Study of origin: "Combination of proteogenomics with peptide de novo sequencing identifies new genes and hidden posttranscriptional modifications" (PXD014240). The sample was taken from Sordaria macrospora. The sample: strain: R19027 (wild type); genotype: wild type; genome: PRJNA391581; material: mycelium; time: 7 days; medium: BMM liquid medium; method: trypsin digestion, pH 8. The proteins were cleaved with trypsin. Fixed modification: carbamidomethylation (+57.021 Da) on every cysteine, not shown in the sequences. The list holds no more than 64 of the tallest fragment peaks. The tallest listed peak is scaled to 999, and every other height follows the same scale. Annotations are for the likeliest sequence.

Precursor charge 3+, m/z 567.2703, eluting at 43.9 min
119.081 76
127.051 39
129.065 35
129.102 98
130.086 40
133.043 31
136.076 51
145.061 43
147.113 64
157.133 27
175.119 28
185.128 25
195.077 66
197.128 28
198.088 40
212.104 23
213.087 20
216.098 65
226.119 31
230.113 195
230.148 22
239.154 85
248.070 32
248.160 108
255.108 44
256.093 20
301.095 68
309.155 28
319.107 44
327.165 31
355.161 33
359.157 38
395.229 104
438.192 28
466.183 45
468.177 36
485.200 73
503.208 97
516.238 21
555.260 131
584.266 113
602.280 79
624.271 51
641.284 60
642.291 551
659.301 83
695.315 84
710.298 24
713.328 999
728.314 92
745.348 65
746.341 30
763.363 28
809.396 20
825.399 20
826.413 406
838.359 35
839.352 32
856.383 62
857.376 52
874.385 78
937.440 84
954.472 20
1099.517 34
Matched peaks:
- 147.113: y1+
- 248.160: y2+
- 395.229: y3+
- 555.260: y4+
- 642.291: y5+
- 713.328: y6+
- 826.413: y7+
- 954.472: y8+
- 230.113: b2+
- 359.157: b3+
- 503.208: b5+
- 602.280: b6+
- 659.301: b7+
- 874.385: b9+
- 129.102: y1-H2O+
- 130.086: y1-NH3+
- 230.148: y2-H2O+
- 695.315: y6-H2O+
- 937.440: y8-NH3+
- 212.104: b2-H2O+
- 213.087: b2-NH3+
- 485.200: b5-H2O+
- 584.266: b6-H2O+
- 641.284: b7-H2O+
- 728.314: b8-H2O+
- 856.383: b9-H2O+
- 127.051: int GS-H2O
- 145.061: int GS
- 157.133: int IA-CO
- 185.128: int IA
- 198.088: int SQ-H2O
- 216.098: int SQ
- 248.070: int SC
- 301.095: int ASC-H2O
- 319.107: int ASC
- 133.043: C(cam) immonium
Likeliest peptide: TQEGSVGSQIASCFTK
Conf.: 99%
Elemental formula: C70H114N20O27S | Error: +0.5 ppm | Bond coverage: 13 of 15 | Protein match: CREG-like beta-barrel domain-containing protein (SMACR_05242, A0A8S8ZVR1) | Neutral mass: 1698.789 Da